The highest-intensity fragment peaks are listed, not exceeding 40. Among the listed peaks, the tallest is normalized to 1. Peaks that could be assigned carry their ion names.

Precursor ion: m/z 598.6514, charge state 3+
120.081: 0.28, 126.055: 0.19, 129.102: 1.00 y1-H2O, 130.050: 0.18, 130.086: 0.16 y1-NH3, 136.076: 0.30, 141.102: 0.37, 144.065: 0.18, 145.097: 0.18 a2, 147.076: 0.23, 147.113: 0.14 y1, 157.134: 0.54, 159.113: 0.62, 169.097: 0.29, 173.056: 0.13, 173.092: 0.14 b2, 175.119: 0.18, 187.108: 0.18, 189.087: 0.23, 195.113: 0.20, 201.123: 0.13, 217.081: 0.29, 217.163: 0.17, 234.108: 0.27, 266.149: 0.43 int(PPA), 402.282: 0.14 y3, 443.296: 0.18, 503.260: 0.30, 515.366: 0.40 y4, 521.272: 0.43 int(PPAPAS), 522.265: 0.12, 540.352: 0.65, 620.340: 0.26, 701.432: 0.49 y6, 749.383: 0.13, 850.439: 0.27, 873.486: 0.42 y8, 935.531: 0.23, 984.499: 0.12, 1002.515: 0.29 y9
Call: ATPPAPASVEGDGEIRVK
Est. probability: 0.90
PTMs: none; Chemical formula: C77H128N22O27; Calculated monoisotopic mass: 1792.9319 Da; Precursor mass error: +0.2 ppm; Share of listed intensity explained: 37%; Cleavages seen: 7 of 17; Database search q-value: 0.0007; Order taken from the database: A1-T2, P3-V9, G11-D12, G13-E14, R16-V17

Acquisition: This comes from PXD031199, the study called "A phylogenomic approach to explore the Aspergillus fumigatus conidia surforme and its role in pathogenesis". Experimental condition: material: conidial surface peptides (trypsin shaving); medium: potato dextrose agar. The digestion used trypsin. Acquisition was done on Q Exactive HF.